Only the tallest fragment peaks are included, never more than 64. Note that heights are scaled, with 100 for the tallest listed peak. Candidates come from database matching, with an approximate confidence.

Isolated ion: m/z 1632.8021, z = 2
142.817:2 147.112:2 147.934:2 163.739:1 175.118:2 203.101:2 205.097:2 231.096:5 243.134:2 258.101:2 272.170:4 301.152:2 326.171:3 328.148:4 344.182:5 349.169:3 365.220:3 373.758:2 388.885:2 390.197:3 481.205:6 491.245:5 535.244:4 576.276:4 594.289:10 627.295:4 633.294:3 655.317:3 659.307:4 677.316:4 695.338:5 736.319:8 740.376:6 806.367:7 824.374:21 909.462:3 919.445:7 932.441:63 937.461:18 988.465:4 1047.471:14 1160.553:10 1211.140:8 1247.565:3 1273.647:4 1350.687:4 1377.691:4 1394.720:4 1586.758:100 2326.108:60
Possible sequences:
- TEIFGFEIPTEIEGIPSEILDPVNSWSDK isolated at M+2	0.99
Formula: C149H224N32O50 | Intensity explained: 83% | Bond coverage: 16 of 28 | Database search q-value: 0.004 | Residues whose order the peaks leave open: T1-E2, G5-F6, P9-I12, E13-I15, P16-E18, P22-V23, N24-S25, S27-D28
Annotated peaks:
ion	m/z
y(1)	147.112
a(2)	203.101
internal-FG	205.097
b(2)	231.096
internal-EI	243.134
b(3)-18	326.171
internal-PTE	328.148
b(3)	344.182
y(3)	349.169
internal-EIF	390.197
internal-FGFE	481.205
b(4)	491.245
y(4)	535.244
internal-PTEIEG	627.295
b(6)-18	677.316
b(6)	695.338
y(6)	736.319
b(7)-18	806.367
b(7)	824.374
a(8)	909.462
b(8)-18	919.445
y(8)	932.441
b(8)	937.461
y(9)	1047.471
y(10)	1160.553
y(11)	1273.647
b(12)	1377.691
y(14)	1586.758
y(21)	2326.108

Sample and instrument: Sample source (organism): Arabidopsis thaliana. The study asks how the disordered TPLATE complex subunits AtEH1 and AtEH2 drive biomolecular condensation during clathrin-mediated endocytosis in plants. Proximity labelling with AtEH1 fused to TurboID in Arabidopsis cell suspension cultures identified proximal proteins, compared against a large set of TurboID experiments with unrelated baits. Conditions of this sample: strain: PSB-D; material: cell suspension culture. Cleavage enzyme: trypsin. Instrument for these spectra: Q Exactive.